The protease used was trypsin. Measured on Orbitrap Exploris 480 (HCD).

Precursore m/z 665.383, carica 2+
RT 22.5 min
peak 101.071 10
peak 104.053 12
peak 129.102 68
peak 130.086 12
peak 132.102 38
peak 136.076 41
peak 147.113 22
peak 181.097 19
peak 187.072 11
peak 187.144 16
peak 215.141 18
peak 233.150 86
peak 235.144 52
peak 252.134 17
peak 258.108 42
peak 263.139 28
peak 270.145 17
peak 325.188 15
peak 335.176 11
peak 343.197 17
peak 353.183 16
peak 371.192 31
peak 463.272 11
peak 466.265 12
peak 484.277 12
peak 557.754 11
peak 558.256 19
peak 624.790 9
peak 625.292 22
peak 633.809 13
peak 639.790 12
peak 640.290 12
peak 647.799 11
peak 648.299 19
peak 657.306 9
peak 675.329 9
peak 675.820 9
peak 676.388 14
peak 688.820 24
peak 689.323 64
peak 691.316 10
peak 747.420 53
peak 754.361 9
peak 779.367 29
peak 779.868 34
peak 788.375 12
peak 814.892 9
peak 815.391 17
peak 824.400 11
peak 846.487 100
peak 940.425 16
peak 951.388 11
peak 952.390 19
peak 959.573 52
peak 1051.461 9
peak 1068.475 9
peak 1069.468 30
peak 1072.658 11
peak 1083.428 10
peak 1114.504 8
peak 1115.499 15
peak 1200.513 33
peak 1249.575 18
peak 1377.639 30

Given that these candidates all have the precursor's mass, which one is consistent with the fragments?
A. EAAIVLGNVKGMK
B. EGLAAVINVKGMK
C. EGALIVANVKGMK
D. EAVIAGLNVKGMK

Option: C; peptide: EGALIVANVKGMK.

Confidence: high
Identified fragments: 846.487 [y8], 129.102 [y1-H2O], 747.420 [y7], 959.573 [y9], 258.108 [b3], 371.192 [b4], 147.113 [y1], 343.197 [a4], 353.183 [b4-H2O], 676.388 [y6], 130.086 [y1-NH3], 466.265 [b5-H2O], 104.053 [imm. M], 484.277 [b5], 335.176 [y3], 187.072 [b2], 1072.658 [y10], 463.272 [y4]